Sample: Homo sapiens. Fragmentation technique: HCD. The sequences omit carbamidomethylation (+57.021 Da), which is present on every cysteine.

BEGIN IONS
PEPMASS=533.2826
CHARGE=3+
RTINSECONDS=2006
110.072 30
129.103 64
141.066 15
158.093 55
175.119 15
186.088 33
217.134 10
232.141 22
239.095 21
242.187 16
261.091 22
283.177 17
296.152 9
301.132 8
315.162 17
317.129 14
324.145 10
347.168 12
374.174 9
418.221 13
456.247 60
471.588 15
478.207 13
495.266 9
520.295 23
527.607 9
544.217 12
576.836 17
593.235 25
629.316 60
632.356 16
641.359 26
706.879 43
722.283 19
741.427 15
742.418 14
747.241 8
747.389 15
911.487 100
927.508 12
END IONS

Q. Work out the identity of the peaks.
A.
y1: 175.119
y3: 418.221
y5: 629.316
y5++: 315.162
y8: 911.487
y8++: 456.247
y9++: 520.295
y10++: 576.836
y11++: 641.359
y12++: 706.879
y12+++: 471.588
y13+++: 495.266
b2: 186.088
b3: 317.129
a2: 158.093
parent-NH3+++: 527.607
internal-LK: 242.187
internal-MQ(deam): 261.091
internal-KPG: 283.177
internal-MQ(deam)L: 374.174

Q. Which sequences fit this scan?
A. NAMQ(deam)LKPGKPNGWR, confident